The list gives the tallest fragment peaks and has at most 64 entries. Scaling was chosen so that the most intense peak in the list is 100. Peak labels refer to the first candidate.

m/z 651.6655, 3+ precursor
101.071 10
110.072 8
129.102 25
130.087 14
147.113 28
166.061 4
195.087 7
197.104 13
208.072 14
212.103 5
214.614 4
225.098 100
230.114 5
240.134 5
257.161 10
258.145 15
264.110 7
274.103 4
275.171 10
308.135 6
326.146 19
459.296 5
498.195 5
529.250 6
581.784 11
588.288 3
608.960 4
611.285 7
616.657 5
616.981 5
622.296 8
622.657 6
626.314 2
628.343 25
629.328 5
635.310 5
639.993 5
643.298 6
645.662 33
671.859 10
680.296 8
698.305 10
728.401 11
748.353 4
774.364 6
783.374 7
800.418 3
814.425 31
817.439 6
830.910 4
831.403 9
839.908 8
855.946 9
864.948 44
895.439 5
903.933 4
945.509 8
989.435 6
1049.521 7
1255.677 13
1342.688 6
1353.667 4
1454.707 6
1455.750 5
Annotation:
147.113,y_1
275.171,y_2
459.296,y_4
945.509,y_8
1255.677,y_11
628.343,y_11 2+
671.859,y_12 2+
728.401,y_13 2+
814.425,y_15 2+
864.948,y_16 2+
622.657,y_17 3+
225.098,b_2
326.146,b_3
498.195,b_5
611.285,b_6
698.305,b_7
783.374,b_15 2+
839.908,b_16 2+
903.933,b_17 2+
129.102,y_1-H2O
130.087,y_1-NH3
257.161,y_2-H2O
258.145,y_2-NH3
800.418,y_7-NH3
855.946,y_16-H2O 2+
308.135,b_3-H2O
680.296,b_7-H2O
774.364,b_15-H2O 2+
830.910,b_16-H2O 2+
831.403,b_16-NH3 2+
895.439,b_17-NH3 2+
197.104,a_2
645.662,parent-H2O 3+
212.103,internal PN
274.103,internal TGD
101.071,imm(Q)
110.072,imm(H)
Putative IDs: {"SHTGDLSPNVQSRDAIQK": "almost certain"}
Modifications: none; Elemental formula: C80H133N27O30; Monoisotopic mass: 1951.9712 Da; Mass error: +1.8 ppm; Bond coverage: 11 of 17; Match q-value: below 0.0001; Protein: Arf-GAP with SH3 domain, ANK repeat and PH domain-containing protein 1 (Asap1, Q9QWY8); Location: 1039-1056; Taxon: Mus musculus

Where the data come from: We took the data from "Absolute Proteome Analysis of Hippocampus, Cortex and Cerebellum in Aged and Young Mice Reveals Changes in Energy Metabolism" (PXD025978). Material from Mus musculus was analysed. The sample: strain: C57BL/10J; extract: SDS lysate, MED FASP LysC and trypsin digest. The enzyme used for digestion was trypsin. Precursors were fragmented using HCD; instrument: Q Exactive HF.